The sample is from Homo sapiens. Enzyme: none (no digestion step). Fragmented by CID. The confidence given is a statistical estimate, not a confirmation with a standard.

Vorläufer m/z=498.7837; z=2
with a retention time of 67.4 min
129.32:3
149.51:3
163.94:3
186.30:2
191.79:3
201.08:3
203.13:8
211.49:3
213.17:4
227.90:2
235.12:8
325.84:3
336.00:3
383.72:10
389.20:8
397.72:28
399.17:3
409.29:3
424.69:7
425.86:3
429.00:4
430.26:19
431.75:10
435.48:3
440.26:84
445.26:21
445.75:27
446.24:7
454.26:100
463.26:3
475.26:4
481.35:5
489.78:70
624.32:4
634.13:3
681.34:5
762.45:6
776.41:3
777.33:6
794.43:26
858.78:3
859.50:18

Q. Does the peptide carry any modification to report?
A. No, there is none to report.

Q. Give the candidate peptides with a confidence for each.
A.
1) HPKNFGLIA, very high, 99%

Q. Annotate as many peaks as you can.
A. 235.12 = b2, 389.20 = b7-NH3++, 397.72 = b7++, 430.26 = y8++, 445.26 = b8-H2O++, 445.75 = b8-NH3++, 454.26 = b8++, 489.78 = precursor-H2O++, 624.32 = b5, 681.34 = b6, 762.45 = y7, 776.41 = b7-H2O, 794.43 = b7, 859.50 = y8

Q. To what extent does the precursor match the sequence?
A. Calc. m/z 498.7849, error -2.4 ppm.